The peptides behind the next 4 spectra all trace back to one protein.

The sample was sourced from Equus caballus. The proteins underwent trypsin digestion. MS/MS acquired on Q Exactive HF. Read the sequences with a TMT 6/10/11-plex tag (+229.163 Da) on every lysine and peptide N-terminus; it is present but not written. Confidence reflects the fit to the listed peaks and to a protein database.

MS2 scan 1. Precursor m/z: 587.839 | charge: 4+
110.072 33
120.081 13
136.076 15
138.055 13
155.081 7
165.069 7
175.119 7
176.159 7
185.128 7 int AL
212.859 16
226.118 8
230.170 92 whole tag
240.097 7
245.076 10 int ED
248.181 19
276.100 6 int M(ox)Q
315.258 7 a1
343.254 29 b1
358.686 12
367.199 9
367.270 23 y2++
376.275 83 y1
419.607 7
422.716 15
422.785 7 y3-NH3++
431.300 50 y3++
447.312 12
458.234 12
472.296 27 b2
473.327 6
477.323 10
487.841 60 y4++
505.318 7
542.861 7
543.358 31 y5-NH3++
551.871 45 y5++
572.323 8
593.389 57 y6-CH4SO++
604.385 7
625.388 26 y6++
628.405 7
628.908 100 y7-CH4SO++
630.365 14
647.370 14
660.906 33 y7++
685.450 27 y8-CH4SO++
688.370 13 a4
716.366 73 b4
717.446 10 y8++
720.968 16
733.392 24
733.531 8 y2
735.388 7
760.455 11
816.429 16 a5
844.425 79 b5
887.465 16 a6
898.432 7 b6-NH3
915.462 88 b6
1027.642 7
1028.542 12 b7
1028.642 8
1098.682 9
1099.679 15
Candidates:
1) IEDEQALAM(ox)QLQKK	very high

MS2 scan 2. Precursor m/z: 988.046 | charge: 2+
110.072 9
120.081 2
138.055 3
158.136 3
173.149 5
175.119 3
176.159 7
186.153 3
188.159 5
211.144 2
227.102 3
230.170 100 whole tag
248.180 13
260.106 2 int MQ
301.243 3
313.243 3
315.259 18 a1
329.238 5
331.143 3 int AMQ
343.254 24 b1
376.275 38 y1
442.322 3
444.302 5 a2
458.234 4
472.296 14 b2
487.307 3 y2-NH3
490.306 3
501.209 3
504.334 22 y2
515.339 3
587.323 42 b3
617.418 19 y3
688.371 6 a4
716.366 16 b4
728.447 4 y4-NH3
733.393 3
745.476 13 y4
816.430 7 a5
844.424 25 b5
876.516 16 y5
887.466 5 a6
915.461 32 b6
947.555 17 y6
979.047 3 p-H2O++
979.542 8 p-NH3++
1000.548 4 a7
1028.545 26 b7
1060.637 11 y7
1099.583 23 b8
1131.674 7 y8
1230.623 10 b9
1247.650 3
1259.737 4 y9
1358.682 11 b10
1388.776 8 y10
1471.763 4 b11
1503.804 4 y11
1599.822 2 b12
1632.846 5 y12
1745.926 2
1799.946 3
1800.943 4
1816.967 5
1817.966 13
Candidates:
1) IEDEQALAMQLQK	very high

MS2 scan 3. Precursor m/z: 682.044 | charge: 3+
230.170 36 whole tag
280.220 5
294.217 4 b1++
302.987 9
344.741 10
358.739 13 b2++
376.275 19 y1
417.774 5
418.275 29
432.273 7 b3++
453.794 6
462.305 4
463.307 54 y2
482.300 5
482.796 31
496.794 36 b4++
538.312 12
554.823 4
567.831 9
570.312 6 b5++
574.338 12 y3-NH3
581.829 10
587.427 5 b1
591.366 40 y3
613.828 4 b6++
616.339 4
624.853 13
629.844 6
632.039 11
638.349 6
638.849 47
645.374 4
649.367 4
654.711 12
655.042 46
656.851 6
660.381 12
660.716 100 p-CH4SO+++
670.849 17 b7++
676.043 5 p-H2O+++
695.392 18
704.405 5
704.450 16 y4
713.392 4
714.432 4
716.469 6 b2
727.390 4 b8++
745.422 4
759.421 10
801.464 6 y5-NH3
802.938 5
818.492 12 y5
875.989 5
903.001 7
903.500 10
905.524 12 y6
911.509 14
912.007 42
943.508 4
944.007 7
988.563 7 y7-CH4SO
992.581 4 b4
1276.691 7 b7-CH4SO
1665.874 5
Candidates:
1) KEFEM(ox)SNLQSK	very high

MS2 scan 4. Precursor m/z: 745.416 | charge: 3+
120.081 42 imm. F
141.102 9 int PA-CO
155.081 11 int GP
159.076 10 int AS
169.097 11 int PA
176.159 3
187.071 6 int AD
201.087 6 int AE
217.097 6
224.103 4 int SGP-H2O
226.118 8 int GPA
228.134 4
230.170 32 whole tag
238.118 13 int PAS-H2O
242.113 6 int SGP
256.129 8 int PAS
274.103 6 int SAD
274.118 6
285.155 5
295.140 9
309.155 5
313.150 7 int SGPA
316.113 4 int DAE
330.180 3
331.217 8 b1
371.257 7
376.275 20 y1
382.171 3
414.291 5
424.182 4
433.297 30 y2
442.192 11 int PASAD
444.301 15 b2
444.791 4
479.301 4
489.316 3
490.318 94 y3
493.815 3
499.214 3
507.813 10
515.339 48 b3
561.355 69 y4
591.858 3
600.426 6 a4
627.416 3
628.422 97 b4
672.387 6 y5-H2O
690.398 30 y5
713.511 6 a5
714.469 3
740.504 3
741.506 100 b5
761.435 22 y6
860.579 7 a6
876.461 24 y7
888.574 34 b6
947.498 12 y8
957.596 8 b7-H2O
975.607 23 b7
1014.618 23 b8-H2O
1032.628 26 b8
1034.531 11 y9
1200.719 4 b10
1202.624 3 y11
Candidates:
1) TLALLFSGPASADAEAGGK	very high

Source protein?
Myosin-1 (MYH1, Q8MJV0).